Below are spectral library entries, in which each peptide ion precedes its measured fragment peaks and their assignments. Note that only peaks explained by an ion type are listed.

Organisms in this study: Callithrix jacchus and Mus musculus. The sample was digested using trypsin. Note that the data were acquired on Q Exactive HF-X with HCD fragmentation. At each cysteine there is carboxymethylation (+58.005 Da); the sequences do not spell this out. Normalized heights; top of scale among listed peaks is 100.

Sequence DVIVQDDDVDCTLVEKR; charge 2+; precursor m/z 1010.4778
175.119 20 y1
185.165 11 int VI-CO
187.107 34 a2
213.159 12 int VI
215.102 84 b2
228.134 11 int VQ
244.093 6 int QD
300.193 7 a3
303.213 25 y2
328.186 100 b3
341.218 4 int IVQ
343.162 8 int VQD
427.255 21 b4
432.256 22 y3
456.242 4 int IVQD
474.144 5 int QDDD
531.326 10 y4
644.407 7 y5
745.455 5 y6
788.343 4 y13-H2O^2
788.839 8 y13-NH3^2
846.881 10 y14^2
903.427 5 y15^2
906.469 27 y7
1021.497 30 y8
1120.561 19 y9
1235.594 17 y10
1350.617 25 y11
1447.625 4 y12-H2O
1465.644 44 y12
1575.697 11 y13-H2O
1576.680 28 y13-NH3
1593.704 33 y13
1692.776 27 y14
Certainty: confident, 99%